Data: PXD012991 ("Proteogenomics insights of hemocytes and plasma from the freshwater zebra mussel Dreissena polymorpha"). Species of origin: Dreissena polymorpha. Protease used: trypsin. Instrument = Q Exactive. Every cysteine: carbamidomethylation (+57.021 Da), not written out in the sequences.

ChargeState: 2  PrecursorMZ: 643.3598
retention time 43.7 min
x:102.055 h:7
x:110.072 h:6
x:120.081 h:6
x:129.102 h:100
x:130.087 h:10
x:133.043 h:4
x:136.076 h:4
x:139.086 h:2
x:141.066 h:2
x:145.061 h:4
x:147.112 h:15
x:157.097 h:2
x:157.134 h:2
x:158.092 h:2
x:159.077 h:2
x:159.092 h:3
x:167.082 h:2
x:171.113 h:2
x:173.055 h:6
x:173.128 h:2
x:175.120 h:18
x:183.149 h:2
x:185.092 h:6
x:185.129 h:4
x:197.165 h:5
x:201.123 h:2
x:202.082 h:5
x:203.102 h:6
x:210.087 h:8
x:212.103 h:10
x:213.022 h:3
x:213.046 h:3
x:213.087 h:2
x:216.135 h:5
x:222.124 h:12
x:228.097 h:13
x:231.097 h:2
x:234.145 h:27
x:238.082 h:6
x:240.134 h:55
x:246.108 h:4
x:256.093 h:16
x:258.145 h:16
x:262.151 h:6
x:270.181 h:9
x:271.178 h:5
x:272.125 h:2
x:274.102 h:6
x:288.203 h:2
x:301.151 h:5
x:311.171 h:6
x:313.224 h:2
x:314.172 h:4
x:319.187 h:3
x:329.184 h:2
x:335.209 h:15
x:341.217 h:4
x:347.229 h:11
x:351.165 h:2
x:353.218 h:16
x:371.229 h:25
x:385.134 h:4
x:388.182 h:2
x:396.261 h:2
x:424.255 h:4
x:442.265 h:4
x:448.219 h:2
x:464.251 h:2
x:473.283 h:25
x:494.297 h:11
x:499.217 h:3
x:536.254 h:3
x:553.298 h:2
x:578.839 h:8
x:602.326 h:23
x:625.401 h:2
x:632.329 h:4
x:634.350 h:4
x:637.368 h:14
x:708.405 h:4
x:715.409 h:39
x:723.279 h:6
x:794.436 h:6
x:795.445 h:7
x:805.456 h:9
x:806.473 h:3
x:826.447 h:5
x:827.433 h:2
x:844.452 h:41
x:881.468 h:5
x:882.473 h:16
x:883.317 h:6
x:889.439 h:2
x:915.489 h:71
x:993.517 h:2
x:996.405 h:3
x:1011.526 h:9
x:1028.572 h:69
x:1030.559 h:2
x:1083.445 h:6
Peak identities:
| m/z | ion |
|---|---|
| 175.120 | y(1) |
| 288.203 | y(2) |
| 473.283 | y(4) |
| 602.326 | y(5) |
| 715.409 | y(6) |
| 844.452 | y(7) |
| 915.489 | y(8) |
| 1028.572 | y(9) |
| 578.839 | y(10)(2+) |
| 258.145 | b(2) |
| 371.229 | b(3) |
| 442.265 | b(4) |
| 158.092 | y(1)-NH3 |
| 271.178 | y(2)-NH3 |
| 826.447 | y(7)-H2O |
| 827.433 | y(7)-NH3 |
| 240.134 | b(2)-H2O |
| 353.218 | b(3)-H2O |
| 424.255 | b(4)-H2O |
| 553.298 | b(5)-H2O |
| 102.055 | a(1) |
| 634.350 | precursor-H2O(2+) |
| 157.134 | internal LA-CO |
| 185.129 | internal LA |
| 313.224 | internal KLA |
| 314.172 | internal LAE |
Leading candidate: EKLAELEGQLR (99%)
PTMs: none | Chemical formula: C55H96N16O19 | Matched intensity: 47% | Bond coverage: 9 of 10 | Protein match: Myosin motor domain-containing protein (DPMN_026642, A0A9D4RDQ0) | Protein's organism: Dreissena polymorpha | Measured neutral mass: 1284.705 Da | Residues whose order the peaks leave open: G8-Q9